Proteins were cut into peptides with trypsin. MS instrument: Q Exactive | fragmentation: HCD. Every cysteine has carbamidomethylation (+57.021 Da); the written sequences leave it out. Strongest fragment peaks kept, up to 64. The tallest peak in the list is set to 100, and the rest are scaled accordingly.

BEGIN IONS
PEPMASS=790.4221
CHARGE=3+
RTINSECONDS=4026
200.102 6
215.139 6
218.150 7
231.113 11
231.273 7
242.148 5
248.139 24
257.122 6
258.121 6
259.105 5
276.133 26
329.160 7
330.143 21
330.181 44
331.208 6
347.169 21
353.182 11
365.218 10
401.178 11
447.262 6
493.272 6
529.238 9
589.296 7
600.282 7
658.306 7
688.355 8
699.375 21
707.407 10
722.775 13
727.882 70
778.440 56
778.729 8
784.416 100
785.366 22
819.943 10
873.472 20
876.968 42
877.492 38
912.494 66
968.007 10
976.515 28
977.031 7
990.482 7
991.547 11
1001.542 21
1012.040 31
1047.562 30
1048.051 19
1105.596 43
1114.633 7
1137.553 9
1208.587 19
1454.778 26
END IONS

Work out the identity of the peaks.
m/z 331.208: y3 +VGR
m/z 589.296: y5 +EE
m/z 688.355: y6 +V
m/z 873.472: y8 +GK
m/z 1001.542: y9 +Q
m/z 1114.633: y10 +I
m/z 699.375: y12²⁺ +PW
m/z 1454.778: y13 +G
m/z 727.882: y13²⁺
m/z 819.943: y15²⁺ +AI
m/z 876.968: y16²⁺ +N
m/z 912.494: y17²⁺ +A
m/z 976.515: y18²⁺ +Q
m/z 1012.040: y19²⁺ +A
m/z 1047.562: y20²⁺ +A
m/z 276.133: b2 +QF
m/z 347.169: b3 +A
m/z 968.007: y18-NH3²⁺
m/z 258.121: b2-H2O
m/z 259.105: b2-NH3
m/z 329.160: b3-H2O
m/z 330.143: b3-NH3
m/z 401.178: b4-NH3
m/z 529.238: b5-NH3
m/z 600.282: b6-NH3
m/z 785.366: b8-NH3
m/z 248.139: a2
m/z 784.416: precursor-H2O³⁺
m/z 200.102: AQ internal
m/z 242.148: IQ internal
m/z 257.122: ANA internal

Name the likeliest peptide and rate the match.
- QFAAQANAIGPWIQGKVEEVGR (90%)

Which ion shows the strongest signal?
The peak at m/z 784.416 is precursor-H2O³⁺: the whole peptide after loss of water.

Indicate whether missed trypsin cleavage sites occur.
1 skipped, after K16.